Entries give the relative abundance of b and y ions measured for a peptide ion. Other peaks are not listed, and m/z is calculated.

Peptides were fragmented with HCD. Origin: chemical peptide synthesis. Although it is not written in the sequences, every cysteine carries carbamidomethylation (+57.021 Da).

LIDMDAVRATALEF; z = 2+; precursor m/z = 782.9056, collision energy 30
166.086 39 y1
227.175 39 b2
295.129 12 y2
342.202 48 b3
579.303 8 b11²⁺
807.436 25 y7
906.504 11 y8
914.476 9 b8
977.541 26 y9
1086.561 21 b10
1092.568 31 y10
1157.598 49 b11
1223.609 18 y11
1270.682 56 b12
1338.636 100 y12
1399.725 24 b13

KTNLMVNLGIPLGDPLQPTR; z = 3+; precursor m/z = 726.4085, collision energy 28
175.119 2 y1
344.193 1 b3
344.197 1 b6²⁺
356.211 4 y6²⁺
373.219 14 y3
401.218 3 b7²⁺
457.277 2 b4
457.760 3 b8²⁺
486.271 6 b9²⁺
501.278 3 y4
542.813 1 b10²⁺
547.304 100 y10²⁺
588.317 3 b5
591.339 1 b11²⁺
603.846 2 y11²⁺
614.362 1 y5
687.386 6 b6
711.415 47 y6
801.429 8 b7
826.442 6 y7
883.463 31 y8
914.513 5 b8
971.534 43 b9
996.547 9 y9
1084.618 45 b10
1093.600 65 y10
1263.706 1 y12
1466.804 1 b14

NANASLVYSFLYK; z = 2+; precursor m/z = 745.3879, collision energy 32
147.113 12 y1
186.087 100 b2
300.130 42 b3
310.176 37 y2
371.167 31 b4
423.260 24 y3
458.199 7 b5
570.329 23 y4
657.361 36 y5
670.352 3 b7
820.424 74 y6
833.415 1 b8
919.492 63 y7
1032.576 38 y8
1119.609 56 y9
1190.646 29 y10
1304.688 25 y11

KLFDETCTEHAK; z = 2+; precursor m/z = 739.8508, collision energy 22
218.150 13 y2
242.186 17 b2
355.209 21 y3
504.282 37 b4
585.299 8 y5
619.261 26 y10²⁺
631.280 24 b10²⁺
633.324 11 b5
666.798 73 b11²⁺
675.803 100 y11²⁺
734.372 10 b6
846.377 14 y7
975.420 42 y8
1090.447 32 y9
1124.493 19 b9
1237.515 54 y10
1261.552 10 b10
1332.589 10 b11
1350.599 30 y11

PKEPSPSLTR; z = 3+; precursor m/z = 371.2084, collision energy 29
175.119 15 y1
226.155 19 b2
226.629 4 b4²⁺
270.145 7 b5²⁺
276.167 21 y2
287.171 39 y5²⁺
318.671 5 b6²⁺
355.198 25 b3
362.187 1 b7²⁺
389.251 36 y3
476.283 100 y4
539.282 12 b5
573.336 71 y5
660.367 2 y6
723.367 1 b7
757.420 5 y7